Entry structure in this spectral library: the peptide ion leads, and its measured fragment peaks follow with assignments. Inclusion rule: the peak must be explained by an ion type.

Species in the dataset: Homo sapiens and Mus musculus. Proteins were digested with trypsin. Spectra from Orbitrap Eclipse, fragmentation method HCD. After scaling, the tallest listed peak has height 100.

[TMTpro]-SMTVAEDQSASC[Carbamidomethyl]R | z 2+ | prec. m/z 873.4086
158.092	7	y1-NH3+
175.119	17	y1+
201.087	5	internal AE
244.092	6	internal DQ
248.070	6	internal SC[Carbamidomethyl]
305.214	5	cleaved tag
318.123	10	y2-NH3+
335.150	5	y2+
364.252	5	a1+
392.246	20	b1+
405.155	10	y3-NH3+
422.182	6	y3+
493.219	7	y4+
523.286	8	b2+
562.240	4	y5-H2O+
580.251	7	y5+
596.340	7	a3+
606.323	9	b3-H2O+
624.334	18	b3+
690.298	18	y6-H2O+
691.282	15	y6-NH3+
708.309	100	y6+
723.403	15	b4+
794.439	16	b5+
823.335	22	y7+
923.483	6	b6+
952.374	4	y8+
1023.415	14	y9+
1038.507	15	b7+
1122.481	10	y10+
1166.561	4	b8+
1223.531	8	y11+
1354.570	12	y12+
Confidence: 0.99

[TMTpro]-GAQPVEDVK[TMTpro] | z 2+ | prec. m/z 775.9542
169.133	6	internal PV-CO
197.128	4	internal PV
305.215	18	cleaved tag
326.171	5	internal PVE
334.241	2	a1+
344.146	3	internal VED
362.236	27	b1+
405.278	18	a2+
433.273	50	b2+
441.198	18	internal PVED
451.320	44	y1+
533.337	29	a3+
540.267	5	internal PVEDV
550.389	45	y2+
561.332	100	b3+
658.385	6	b4+
665.416	21	y3+
729.458	10	a5+
757.453	20	b5+
794.458	21	y4+
858.501	3	a6+
886.495	14	b6+
893.526	5	y5+
972.568	4	y6-H2O+
984.495	3	b7-NH3+
990.578	60	y6+
1001.521	46	b7+
1072.594	3	a8+
1100.594	11	b8+
1101.611	6	y7-NH3+
1189.673	4	y8+
Confidence: 0.99